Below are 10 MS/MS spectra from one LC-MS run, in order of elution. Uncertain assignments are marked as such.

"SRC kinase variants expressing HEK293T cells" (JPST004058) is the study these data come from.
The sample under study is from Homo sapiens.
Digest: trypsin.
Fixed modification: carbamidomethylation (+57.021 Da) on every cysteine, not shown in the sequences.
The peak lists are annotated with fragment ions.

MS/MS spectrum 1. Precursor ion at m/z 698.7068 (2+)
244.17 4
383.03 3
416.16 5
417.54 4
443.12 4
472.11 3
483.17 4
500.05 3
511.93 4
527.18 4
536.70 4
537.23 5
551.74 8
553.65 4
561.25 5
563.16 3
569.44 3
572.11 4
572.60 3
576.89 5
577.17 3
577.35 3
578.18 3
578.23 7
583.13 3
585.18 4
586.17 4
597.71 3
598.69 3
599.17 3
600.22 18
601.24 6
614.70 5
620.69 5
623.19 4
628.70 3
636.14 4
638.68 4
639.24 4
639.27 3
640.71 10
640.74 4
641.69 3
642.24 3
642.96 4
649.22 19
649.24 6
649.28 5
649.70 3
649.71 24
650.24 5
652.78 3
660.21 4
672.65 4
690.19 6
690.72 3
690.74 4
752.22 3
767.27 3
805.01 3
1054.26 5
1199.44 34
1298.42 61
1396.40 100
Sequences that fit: no confident match

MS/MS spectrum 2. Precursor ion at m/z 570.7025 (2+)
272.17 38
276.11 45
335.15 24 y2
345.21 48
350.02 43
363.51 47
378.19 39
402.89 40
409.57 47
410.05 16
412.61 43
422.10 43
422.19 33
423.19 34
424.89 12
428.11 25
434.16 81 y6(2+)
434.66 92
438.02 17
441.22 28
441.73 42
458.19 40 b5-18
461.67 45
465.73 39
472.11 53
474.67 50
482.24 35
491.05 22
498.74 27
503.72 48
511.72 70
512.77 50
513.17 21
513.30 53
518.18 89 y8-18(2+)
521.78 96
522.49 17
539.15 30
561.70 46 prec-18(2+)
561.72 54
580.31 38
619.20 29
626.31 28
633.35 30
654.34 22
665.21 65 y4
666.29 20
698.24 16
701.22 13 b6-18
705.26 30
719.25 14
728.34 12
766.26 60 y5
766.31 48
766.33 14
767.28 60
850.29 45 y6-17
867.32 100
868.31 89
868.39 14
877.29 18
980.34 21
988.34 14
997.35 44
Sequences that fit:
#1 SGETTY[+79.9663]SCR - 55%

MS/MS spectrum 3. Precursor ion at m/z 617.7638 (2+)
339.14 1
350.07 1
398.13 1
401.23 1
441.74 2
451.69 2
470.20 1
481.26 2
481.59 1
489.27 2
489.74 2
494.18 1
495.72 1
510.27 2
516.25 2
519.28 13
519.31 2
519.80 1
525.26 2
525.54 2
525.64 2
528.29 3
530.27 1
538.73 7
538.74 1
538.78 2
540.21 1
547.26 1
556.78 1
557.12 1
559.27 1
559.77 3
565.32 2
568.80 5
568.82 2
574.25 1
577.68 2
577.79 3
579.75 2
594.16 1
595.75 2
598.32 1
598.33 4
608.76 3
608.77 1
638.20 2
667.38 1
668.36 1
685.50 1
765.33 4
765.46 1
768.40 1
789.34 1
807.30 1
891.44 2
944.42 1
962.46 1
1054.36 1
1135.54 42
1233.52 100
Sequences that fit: no confident match

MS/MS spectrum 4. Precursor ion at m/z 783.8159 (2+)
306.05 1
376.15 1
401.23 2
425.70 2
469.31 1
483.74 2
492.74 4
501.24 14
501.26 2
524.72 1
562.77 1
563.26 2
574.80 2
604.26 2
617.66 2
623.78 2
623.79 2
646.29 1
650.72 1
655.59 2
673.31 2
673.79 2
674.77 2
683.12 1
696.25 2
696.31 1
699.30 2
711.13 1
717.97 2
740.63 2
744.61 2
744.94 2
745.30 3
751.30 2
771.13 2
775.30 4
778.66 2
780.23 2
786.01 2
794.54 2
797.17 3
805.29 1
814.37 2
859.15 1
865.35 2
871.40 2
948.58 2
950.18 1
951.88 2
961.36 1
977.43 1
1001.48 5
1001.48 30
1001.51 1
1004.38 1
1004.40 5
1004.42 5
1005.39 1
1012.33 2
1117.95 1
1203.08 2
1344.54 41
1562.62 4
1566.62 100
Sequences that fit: no confident match

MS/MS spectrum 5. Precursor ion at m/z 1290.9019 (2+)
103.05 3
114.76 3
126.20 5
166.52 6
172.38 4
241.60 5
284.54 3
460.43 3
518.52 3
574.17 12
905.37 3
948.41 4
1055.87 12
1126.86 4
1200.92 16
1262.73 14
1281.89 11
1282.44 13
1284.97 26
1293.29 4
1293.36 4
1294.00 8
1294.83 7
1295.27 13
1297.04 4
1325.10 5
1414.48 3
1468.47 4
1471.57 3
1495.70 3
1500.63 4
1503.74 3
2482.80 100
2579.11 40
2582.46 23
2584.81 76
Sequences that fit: unknown

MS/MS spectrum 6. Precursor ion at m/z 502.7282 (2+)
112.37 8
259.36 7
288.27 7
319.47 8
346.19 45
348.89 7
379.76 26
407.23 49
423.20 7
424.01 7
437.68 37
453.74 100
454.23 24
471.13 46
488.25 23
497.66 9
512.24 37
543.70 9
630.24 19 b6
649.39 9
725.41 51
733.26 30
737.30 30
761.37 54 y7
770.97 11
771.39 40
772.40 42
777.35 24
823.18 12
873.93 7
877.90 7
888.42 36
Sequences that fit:
#1 NETGNNNNK - 35%

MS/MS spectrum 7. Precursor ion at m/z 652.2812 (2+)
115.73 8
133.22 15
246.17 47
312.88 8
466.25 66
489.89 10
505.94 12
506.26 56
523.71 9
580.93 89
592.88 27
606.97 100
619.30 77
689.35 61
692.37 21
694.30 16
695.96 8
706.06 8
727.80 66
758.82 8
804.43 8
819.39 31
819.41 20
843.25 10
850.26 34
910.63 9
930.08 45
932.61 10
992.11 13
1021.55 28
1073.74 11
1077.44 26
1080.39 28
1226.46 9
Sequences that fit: unknown

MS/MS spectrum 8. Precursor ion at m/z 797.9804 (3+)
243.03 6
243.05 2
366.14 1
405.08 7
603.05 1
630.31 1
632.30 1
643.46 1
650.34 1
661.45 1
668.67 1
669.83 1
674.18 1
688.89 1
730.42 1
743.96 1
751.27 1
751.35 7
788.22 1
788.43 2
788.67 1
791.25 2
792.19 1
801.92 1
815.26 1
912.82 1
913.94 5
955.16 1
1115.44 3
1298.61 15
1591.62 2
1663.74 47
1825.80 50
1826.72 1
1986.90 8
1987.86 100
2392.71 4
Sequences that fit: no confident match

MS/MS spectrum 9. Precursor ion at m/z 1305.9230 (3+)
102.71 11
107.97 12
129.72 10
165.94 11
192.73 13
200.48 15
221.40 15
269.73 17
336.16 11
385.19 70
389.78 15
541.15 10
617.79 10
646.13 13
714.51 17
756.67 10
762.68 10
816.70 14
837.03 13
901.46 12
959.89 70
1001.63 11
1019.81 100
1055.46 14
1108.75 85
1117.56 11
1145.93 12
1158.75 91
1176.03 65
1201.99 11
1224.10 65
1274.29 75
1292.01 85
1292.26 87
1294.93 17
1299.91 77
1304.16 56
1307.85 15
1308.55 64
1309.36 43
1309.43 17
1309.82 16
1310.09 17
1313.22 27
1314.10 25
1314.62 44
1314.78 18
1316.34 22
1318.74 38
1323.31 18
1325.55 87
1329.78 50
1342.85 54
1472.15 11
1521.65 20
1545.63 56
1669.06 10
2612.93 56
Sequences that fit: no confident match

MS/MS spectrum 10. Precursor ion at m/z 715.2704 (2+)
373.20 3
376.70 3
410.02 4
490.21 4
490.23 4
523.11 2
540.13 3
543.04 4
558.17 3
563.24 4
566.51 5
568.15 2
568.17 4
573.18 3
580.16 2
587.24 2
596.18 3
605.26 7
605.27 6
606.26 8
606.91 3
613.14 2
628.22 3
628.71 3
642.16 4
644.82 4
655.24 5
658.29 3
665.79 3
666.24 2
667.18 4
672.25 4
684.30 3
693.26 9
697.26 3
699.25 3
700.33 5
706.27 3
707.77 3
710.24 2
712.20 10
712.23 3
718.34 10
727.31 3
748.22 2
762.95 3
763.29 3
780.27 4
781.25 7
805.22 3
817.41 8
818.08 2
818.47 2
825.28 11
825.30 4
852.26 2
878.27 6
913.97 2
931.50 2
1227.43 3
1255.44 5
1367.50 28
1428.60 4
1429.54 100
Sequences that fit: no confident match